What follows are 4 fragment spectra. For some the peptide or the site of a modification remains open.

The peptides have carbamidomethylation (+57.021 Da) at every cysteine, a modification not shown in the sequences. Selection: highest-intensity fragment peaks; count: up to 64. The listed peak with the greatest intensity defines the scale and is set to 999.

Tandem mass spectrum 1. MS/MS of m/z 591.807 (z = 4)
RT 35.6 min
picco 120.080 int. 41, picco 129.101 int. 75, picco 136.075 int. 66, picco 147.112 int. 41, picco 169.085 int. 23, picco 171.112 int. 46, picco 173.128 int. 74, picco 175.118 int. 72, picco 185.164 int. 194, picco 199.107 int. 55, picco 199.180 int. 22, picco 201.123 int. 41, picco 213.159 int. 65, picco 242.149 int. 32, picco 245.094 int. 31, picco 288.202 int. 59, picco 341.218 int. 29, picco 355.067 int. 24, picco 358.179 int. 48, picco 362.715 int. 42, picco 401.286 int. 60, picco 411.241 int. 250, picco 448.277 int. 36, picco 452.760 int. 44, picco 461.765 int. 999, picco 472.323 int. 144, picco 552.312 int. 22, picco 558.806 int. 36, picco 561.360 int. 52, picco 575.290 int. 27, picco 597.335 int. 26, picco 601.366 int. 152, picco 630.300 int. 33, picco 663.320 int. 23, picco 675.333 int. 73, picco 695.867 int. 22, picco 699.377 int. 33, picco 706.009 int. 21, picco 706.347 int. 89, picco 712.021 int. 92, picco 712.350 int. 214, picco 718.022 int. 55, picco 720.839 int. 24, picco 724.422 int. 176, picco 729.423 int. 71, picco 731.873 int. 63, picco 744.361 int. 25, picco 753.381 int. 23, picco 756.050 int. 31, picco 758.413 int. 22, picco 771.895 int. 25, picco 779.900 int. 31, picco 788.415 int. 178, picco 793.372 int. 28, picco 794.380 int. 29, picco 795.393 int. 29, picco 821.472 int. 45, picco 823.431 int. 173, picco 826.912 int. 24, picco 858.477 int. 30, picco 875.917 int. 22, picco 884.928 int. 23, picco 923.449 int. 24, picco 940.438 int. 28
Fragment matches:
- 185.164: a2
- 601.366: y5
- 472.323: y4
- 675.333: y18(3+)
- 175.118: y1
- 729.423: y6
- 213.159: b2
- 401.286: y3
- 288.202: y2
- 718.022: y19(3+)
- 120.080: imm(F)
- 858.477: y7
- 341.218: b3
- 744.361: y13-H2O(2+)
- 753.381: y13(2+)
- 875.917: y15-NH3(2+)
- 695.867: y12(2+)
Interpretation: VIQAGKFDN[Deamidated]KSTSEEQEALLR (70%) / VIQAGKFDNKSTSEEQEALLR selected as M+1 (20%)
The 1 Da shift has two readings: isotope or deamidation.
Source protein: Transcription regulatory protein SNF2 (SNF2, P22082); Observed mass: 2363.199 Da

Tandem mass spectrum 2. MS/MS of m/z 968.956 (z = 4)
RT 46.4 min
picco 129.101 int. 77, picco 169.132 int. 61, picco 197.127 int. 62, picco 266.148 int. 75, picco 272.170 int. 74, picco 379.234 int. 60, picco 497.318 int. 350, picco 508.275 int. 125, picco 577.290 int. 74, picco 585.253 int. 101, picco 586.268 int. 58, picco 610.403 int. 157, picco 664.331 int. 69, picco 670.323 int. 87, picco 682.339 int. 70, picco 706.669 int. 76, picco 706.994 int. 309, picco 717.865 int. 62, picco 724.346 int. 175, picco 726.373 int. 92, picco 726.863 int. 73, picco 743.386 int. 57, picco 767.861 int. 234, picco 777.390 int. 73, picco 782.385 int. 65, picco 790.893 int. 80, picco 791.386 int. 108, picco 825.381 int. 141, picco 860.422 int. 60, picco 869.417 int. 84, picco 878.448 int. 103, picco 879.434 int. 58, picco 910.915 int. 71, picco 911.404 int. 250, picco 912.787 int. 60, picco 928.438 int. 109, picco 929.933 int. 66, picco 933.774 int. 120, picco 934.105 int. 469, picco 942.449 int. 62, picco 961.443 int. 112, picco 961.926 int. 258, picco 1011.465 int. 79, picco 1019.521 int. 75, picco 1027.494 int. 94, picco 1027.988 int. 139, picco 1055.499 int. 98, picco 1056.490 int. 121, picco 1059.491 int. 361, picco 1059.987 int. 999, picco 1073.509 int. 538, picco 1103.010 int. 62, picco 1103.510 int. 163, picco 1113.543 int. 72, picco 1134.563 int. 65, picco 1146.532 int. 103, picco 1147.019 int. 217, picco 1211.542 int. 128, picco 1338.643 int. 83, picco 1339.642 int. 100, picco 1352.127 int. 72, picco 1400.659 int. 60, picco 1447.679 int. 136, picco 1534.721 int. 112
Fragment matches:
- 1059.987: y19(2+)
- 1073.509: b10
- 934.105: y26(3+)
- 497.318: y4
- 706.994: y19(3+)
- 961.926: y17(2+)
- 911.404: y16(2+)
- 767.861: y13(2+)
- 1147.019: y21(2+)
- 724.346: y12(2+)
- 1103.510: y20(2+)
- 610.403: y5
- 825.381: y14(2+)
- 1027.988: y19-CH4SO(2+)
- 1447.679: y12
- 1211.542: y22(2+)
- 508.275: internal PPALE
- 1056.490: b10-NH3
- 1534.721: y13
- 585.253: internal PVTGDN[Deamidated]
- 1339.642: b13+i
- 1055.499: b10-H2O
- 726.373: b14(2+)
- 869.417: y24(3+)
- 1338.643: b13
- 790.893: b15(2+)
- 1011.465: y18(2+)
- 1019.521: y8
- 266.148: internal PPA
- 272.170: y2
- 1352.127: y25(2+)
- 929.933: y17-CH4SO(2+)
- 1134.563: y9
- 782.385: b15-NH3(2+)
- 717.865: b14-NH3(2+)
- 197.127: internal PV
- 169.132: internal PV-CO
- 379.234: internal PPAL
- 1400.659: y26(2+)
- 743.386: b7
Interpretation: VKLEGSENSEPPALESSPVTGDN[Deamidated]SPSEDFM[Oxidation]DIPKPR (99%)
Formula: C164H258N42O64S; Source protein: Transcription regulatory protein SNF2 (SNF2, P22082); Observed mass: 3871.795 Da

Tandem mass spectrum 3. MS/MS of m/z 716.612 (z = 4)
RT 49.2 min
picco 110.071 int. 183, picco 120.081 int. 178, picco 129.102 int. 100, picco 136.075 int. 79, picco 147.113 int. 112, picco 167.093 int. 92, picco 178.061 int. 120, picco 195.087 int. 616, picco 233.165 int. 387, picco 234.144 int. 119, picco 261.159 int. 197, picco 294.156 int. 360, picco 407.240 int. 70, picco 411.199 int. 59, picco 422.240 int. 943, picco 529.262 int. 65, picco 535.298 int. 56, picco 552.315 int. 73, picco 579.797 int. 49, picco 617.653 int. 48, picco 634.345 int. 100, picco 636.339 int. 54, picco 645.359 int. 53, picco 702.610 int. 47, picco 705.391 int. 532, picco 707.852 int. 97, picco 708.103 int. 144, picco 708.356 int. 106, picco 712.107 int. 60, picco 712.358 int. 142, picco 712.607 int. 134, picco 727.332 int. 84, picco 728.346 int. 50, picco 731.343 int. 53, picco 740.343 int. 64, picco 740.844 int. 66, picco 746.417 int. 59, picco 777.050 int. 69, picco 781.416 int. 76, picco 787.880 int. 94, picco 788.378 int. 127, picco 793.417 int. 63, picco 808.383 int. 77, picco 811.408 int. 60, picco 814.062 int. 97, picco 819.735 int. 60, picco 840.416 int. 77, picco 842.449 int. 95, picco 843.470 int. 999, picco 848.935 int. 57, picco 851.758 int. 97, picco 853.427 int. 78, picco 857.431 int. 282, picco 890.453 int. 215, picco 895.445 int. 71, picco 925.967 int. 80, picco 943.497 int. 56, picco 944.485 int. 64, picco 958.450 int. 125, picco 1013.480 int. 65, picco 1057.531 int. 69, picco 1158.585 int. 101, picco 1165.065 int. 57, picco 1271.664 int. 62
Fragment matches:
- 195.087: b2
- 705.391: y6
- 233.165: internal FL-CO
- 294.156: b3
- 857.431: y21(3+)
- 890.453: y22(3+)
- 261.159: internal FL
- 110.071: imm(H)
- 120.081: imm(F)
- 712.358: prec-NH3(4+)
- 712.607: prec-NH3(4+)+i
- 788.378: b13-H2O(2+)+i
- 234.144: y2
- 147.113: y1
- 1158.585: y10
- 129.102: y1-H2O
- 842.449: y7
- 787.880: b13-H2O(2+)
- 167.093: a2
- 925.967: y16(2+)
- 853.427: b14(2+)
- 407.240: b4
- 777.050: y19(3+)
- 1057.531: y9
- 740.844: b12(2+)+i
- 1013.480: b8
- 740.343: b12(2+)
- 793.417: y14(2+)
- 1271.664: y11
- 811.408: b7
- 819.735: y20(3+)
- 712.107: prec-H2O(4+)
- 848.935: y15-NH3(2+)
- 1165.065: y19(2+)
- 535.298: b5
- 943.497: y8
- 636.339: y11(2+)
- 579.797: y10(2+)
- 617.653: y16(3+)
Interpretation: GHVLQFEW[Oxidation]HQNSLLTNTHPNFLSK (90%)
Formula: C130H191N37O37; Source protein: Transcription regulatory protein SNF2 (SNF2, P22082); Observed mass: 2862.419 Da

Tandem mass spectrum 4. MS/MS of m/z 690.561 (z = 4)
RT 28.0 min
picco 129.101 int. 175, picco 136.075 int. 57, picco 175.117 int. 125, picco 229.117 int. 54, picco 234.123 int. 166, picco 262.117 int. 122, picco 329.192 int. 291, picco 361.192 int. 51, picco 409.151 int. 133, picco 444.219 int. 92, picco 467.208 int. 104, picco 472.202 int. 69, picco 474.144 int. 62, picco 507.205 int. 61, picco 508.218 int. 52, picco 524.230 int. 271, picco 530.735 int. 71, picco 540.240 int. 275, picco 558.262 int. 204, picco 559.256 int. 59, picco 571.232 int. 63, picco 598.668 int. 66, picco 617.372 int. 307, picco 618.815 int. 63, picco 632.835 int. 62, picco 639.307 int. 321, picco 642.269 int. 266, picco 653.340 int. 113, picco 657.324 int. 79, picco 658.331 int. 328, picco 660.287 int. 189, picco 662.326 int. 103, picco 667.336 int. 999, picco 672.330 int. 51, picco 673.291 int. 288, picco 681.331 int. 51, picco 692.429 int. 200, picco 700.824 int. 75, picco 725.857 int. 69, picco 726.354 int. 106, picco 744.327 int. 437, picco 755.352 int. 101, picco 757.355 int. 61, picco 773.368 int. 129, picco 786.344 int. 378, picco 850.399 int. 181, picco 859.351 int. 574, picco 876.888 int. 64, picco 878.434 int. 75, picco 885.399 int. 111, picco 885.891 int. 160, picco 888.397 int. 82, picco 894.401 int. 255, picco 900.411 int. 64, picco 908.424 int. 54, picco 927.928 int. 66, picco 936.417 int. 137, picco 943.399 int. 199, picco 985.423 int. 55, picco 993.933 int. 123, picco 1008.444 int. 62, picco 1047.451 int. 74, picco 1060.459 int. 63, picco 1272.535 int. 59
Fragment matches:
- 859.351: y8
- 744.327: y7
- 329.192: y3
- 673.291: y6
- 642.269: b6-H2O
- 894.401: b17(2+)
- 558.262: y5
- 660.287: b6
- 850.399: y16(2+)
- 885.891: b17-NH3(2+)
- 936.417: y18(2+)
- 773.368: b7
- 175.117: y1
- 993.933: y19(2+)
- 885.399: b17-H2O(2+)
- 755.352: b7-H2O
- 444.219: y4
- 888.397: b8
- 700.824: y13(2+)
- 530.735: b10(2+)
- 472.202: internal ENID
- 571.232: b5-H2O
- 1060.459: b10
- 1008.444: b19(2+)
- 757.355: y14(2+)
- 1272.535: y12
- 985.423: y19-NH3(2+)
- 229.117: internal ID
Interpretation: EDKSEAIDGN[Deamidated]GEIKGENIDADNDGPR (95%)
Formula: C110H175N33O50; Source protein: Transcription regulatory protein SNF2 (SNF2, P22082); Observed mass: 2758.215 Da

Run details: Sample: Saccharomyces cerevisiae. The study examines how the AT-hook in the catalytic subunit Snf2 regulates yeast SWI/SNF chromatin remodeling activity. Here, purified yeast SWI/SNF bound to nucleosomes was chemically crosslinked and analysed by crosslinking mass spectrometry to map contacts of the AT-hook with the SnAC and ATPase domains and with histones. The sample: material: purified SWI/SNF complex bound to nucleosomes; treatment: BS3 crosslinking; dose: 115 uM BS3; time: 2 h crosslinking. The proteins were cleaved with trypsin. Instrument: LTQ Orbitrap Elite, HCD.